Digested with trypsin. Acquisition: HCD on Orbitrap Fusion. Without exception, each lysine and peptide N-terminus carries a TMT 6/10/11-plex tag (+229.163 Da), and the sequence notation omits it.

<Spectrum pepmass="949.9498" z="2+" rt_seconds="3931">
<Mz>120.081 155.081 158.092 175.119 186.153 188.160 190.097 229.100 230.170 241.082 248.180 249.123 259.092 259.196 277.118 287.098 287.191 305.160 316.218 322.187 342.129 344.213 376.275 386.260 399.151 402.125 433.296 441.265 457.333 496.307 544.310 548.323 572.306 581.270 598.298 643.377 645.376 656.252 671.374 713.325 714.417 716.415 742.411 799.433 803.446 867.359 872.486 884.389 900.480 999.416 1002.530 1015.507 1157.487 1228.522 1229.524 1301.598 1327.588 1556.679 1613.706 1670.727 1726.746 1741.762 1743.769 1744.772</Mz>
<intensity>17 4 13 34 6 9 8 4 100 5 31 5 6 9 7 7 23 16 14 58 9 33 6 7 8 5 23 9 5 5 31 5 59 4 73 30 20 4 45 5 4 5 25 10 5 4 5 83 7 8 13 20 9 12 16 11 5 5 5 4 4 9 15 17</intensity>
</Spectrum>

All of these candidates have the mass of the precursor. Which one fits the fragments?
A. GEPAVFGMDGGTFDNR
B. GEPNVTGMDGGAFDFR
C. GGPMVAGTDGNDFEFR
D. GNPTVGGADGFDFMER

Final answer: C, GGPMVAGTDGNDFEFR. Matched b and y ions by option: 2 for A, 5 for B, 19 for C and 2 for D.

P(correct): 99%
Fragment annotation:
y1 +R 175.119
y2 +F 322.187
y4 +FE 598.298
y5 +D 713.325
y7 +GN 884.389
y8 +D 999.416
y10 +GT 1157.487
y11 +A 1228.522
y12 +V 1327.588
b1 +G 287.191
b2 +G 344.213
b3 +P 441.265
b4 +M 572.306
b5 +V 671.374
b6 +A 742.411
b7 +G 799.433
b8 +T 900.480
b9 +D 1015.507
b12 +GND 1301.598
y1-NH3 158.092
y2-NH3 305.160
y4-NH3 581.270
y7-NH3 867.359
a1 259.196
a2 316.218
a4 544.310
a5 643.377
a6 714.417
a8 872.486
int(GP) 155.081
int(PM) 229.100
int(FE-CO) 249.123
int(FE) 277.118
int(DGN) 287.098
int(DGND) 402.125
Imm-F 120.081
tag ion 230.170
y11 isotope 1229.524